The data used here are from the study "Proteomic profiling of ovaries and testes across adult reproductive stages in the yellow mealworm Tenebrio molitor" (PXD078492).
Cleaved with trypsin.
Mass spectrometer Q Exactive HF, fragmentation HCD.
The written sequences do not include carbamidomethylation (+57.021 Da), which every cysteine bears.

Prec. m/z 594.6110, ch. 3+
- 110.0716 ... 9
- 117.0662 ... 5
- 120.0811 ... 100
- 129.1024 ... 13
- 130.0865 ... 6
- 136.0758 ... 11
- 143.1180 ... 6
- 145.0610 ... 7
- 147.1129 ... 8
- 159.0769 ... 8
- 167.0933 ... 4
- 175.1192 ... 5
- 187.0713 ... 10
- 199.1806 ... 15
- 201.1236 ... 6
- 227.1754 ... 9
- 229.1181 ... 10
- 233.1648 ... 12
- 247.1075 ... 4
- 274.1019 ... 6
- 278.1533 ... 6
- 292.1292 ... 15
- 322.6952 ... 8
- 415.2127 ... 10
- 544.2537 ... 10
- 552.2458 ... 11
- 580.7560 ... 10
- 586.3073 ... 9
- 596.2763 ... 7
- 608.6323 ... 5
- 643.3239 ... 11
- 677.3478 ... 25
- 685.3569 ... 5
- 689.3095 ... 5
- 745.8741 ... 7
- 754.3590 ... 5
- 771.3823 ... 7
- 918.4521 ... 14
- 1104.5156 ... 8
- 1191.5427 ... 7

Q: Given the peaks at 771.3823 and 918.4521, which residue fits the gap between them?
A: The spacing comes out at 147.0698. That corresponds to phenylalanine (F), residue mass 147.0684.

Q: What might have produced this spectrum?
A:
1. SGFIDASGEFQVEHMK (very high, 99%)

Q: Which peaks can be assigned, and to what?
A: y1 = 147.11, y2 = 278.15, y3 = 415.21, y4 = 544.25, y5 = 643.32, y6 = 771.38, y7 = 918.45, y9 = 1104.52, y10 = 1191.54, y10++ = 596.28, y12++ = 689.31, b2 = 145.06, b3 = 292.13, y1-H2O = 129.10, y1-NH3 = 130.09, y6-NH3 = 754.36, a2 = 117.07, internal AS = 159.08, internal DA = 187.07, internal ID-CO = 201.12, internal ID = 229.12, internal DAS = 274.10, imm(H) = 110.07, imm(F) = 120.08

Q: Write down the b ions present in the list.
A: b2 and b3.

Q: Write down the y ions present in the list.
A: y1, y2, y3, y4, y5, y6, y7, y9, y10 and y12.

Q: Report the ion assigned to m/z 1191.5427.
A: The identity of the m/z 1191.5427 peak is y10: the last 10 residues (SGEFQVEHMK), charge 1+.

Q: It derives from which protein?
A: 12 kDa hemolymph protein d (Q7YWD5), residues 68 to 83.